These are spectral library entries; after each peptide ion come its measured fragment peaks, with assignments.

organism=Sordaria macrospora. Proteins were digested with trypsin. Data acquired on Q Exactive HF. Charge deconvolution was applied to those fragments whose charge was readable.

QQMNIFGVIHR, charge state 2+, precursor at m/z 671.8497
110.072 (15%) "H immonium" / 120.081 (23%) "F immonium" / 129.102 (21%) / 130.086 (12%) / 136.076 (17%) /
147.113 (17%) / 159.092 (9%) / 173.129 (8%) / 175.119 (23%) "y1" / 186.087 (20%) /
213.160 (9%) / 222.087 (7%) / 237.123 (10%) / 240.098 (11%) "b2-17" / 241.154 (14%) /
251.145 (3%) / 262.086 (9%) / 294.182 (17%) / 298.178 (10%) / 299.172 (19%) /
312.179 (16%) "y2" / 355.198 (6%) / 387.133 (25%) / 389.183 (4%) / 408.224 (8%) /
425.262 (24%) "y3" / 456.156 (13%) / 470.262 (8%) / 473.179 (13%) / 501.178 (19%) /
521.283 (11%) / 523.263 (10%) / 549.279 (23%) / 550.269 (8%) / 568.254 (25%) /
569.243 (11%) / 581.354 (47%) "y5" / 586.264 (7%) / 601.309 (7%) / 614.262 (21%) /
639.294 (7%) / 660.346 (14%) / 662.363 (18%) / 681.340 (25%) / 695.327 (6%) /
728.422 (98%) "y6" / 738.403 (12%) / 759.405 (10%) / 775.445 (12%) / 794.424 (27%) /
803.424 (6%) / 841.505 (11%) "y7" / 866.474 (7%) / 930.488 (12%) / 931.473 (12%) /
931.481 (16%) / 955.546 (12%) "y8" / 988.498 (5%) / 990.546 (4%) / 1045.521 (8%) /
1049.531 (11%) / 1102.551 (76%) / 1324.681 (16%) / 1342.697 (100%)
Confidence: probable

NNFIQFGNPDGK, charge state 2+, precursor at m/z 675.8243
120.081 (47%) "F immonium" / 129.102 (12%) "y1-18" / 136.076 (11%) / 143.118 (3%) / 147.113 (9%) "y1" /
175.119 (4%) / 183.114 (3%) / 184.072 (20%) / 191.118 (12%) / 195.040 (10%) /
201.098 (8%) "a2" / 204.134 (21%) "y2" / 212.067 (29%) "b2-17" / 213.086 (3%) "internal PD" / 214.053 (4%) /
215.140 (4%) / 219.113 (16%) / 226.119 (3%) / 228.133 (9%) / 229.093 (100%) "b2" /
233.165 (7%) "internal FI-28" / 242.150 (4%) "internal IQ" / 261.160 (3%) "internal FI" / 262.119 (4%) "internal NF" / 272.170 (4%) /
305.153 (3%) / 317.126 (3%) / 331.138 (7%) / 342.108 (4%) / 348.167 (4%) "a3" /
359.135 (24%) "b3-17" / 370.269 (3%) / 376.162 (96%) "b3" / 389.218 (3%) "internal FIQ" / 398.205 (13%) "y4-18" /
416.214 (70%) "y4" / 430.171 (4%) / 444.224 (10%) / 513.223 (3%) / 530.256 (9%) "y5" /
557.345 (16%) / 561.300 (18%) / 584.276 (3%) / 587.277 (37%) "y6" / 628.375 (12%) /
637.331 (5%) / 729.428 (19%) / 734.346 (56%) "y7" / 784.391 (3%) / 788.423 (10%) /
844.391 (12%) "y8-18" / 845.381 (48%) "y8-17" / 862.407 (33%) "y8" / 876.495 (32%) / 917.468 (11%) /
959.516 (3%) / 975.488 (33%) "y9" / 976.479 (10%) / 1018.518 (37%) / 1023.523 (7%) /
1122.562 (14%) "y10" / 1123.551 (7%) / 1131.597 (7%) / 1249.572 (3%)
Confidence: confident

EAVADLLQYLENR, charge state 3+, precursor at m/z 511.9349
120.081 (9%) / 136.076 (38%) "Y immonium" / 143.118 (4%) "internal AV-28" / 155.082 (6%) / 158.093 (4%) "y1-17" /
171.113 (4%) "internal AV" / 173.093 (7%) "a2" / 175.119 (15%) "y1" / 183.077 (8%) "b2-18" / 183.149 (4%) /
199.180 (4%) "internal LL-28" / 200.139 (8%) / 201.087 (9%) "b2" / 201.122 (8%) "internal DL-28" / 227.175 (3%) "internal LL" /
228.135 (4%) / 229.118 (9%) "internal DL" / 237.123 (4%) / 242.149 (6%) "internal LQ" / 243.133 (4%) "internal LE" /
247.108 (5%) / 249.160 (7%) / 254.150 (12%) / 266.667 (6%) / 272.134 (7%) "y2-17" /
282.145 (19%) "b3-18" / 286.140 (19%) "internal VAD" / 289.161 (35%) "y2" / 300.155 (18%) "b3" / 311.172 (4%) /
322.187 (4%) / 353.182 (6%) "b4-18" / 357.176 (4%) "internal LEN" / 364.185 (2%) / 399.224 (4%) "internal VADL" /
400.193 (5%) "y3-18" / 401.182 (5%) "y3-17" / 413.235 (2%) / 418.204 (44%) "y3" / 429.198 (5%) /
468.208 (33%) "b5-18" / 474.235 (4%) / 486.217 (11%) "b5" / 500.234 (10%) / 514.264 (4%) "y4-17" /
528.269 (4%) / 531.289 (42%) "y4" / 532.318 (16%) / 554.283 (4%) / 571.305 (4%) "a6" /
581.292 (12%) "b6-18" / 591.311 (4%) / 599.305 (16%) "b6" / 603.361 (12%) / 677.325 (4%) "y5-17" /
694.352 (100%) "y5" / 718.388 (16%) / 724.401 (5%) / 804.399 (18%) "y6-18" / 805.386 (34%) "y6-17" /
822.411 (49%) "y6" / 824.404 (4%) / 831.467 (2%) / 935.495 (11%) "y7"
Confidence: confident